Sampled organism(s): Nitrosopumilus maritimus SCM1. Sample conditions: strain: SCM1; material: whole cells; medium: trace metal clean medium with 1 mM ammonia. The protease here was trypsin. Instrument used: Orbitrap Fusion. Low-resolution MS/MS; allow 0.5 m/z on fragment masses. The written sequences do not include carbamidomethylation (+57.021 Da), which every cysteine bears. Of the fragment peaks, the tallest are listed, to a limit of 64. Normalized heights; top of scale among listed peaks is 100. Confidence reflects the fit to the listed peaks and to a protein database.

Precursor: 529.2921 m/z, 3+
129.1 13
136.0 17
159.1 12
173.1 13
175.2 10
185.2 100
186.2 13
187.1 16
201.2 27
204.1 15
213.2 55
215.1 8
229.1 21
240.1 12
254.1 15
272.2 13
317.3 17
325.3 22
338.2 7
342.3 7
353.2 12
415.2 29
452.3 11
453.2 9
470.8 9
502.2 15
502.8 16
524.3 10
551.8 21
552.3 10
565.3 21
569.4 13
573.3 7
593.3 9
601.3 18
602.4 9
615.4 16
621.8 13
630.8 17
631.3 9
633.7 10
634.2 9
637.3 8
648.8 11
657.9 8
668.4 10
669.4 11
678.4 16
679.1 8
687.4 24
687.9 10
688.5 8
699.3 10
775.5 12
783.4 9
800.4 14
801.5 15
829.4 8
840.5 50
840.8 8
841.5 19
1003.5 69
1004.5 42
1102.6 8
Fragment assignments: 129.1 is y1-H2O | 136.0 is imm. Y | 159.1 is y3++ | 185.2 is a2 | 187.1 is y2-NH3 | 204.1 is y2 | 213.2 is b2 | 317.3 is y3 | 502.2 is y9++ | 551.8 is y10++ | 569.4 is y5 | 630.8 is y12++ | 668.4 is y6 | 679.1 is y13-NH3++ | 687.4 is y13++ | 783.4 is y7 | 840.5 is y8 | 1003.5 is y9 | 1004.5 is y9 isotope | 1102.6 is y10
Top candidate: LVLGTVYGDVHDIGK (99%)
Mods: none
Chemical formula: C72H116N18O22
Calculated monoisotopic mass: 1584.8512 Da
Error: +2.1 ppm
Matched intensity: 49%
Bonds covered: 10 of 14
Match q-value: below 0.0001
Source protein: Methionine synthase (Nmar_1267, A9A1I4)
Taxon: Nitrosopumilus maritimus
Observed mass: 1584.854 Da
Order not shown by the fragments: L1-V2, G4-T5, H11-D12, G14-K15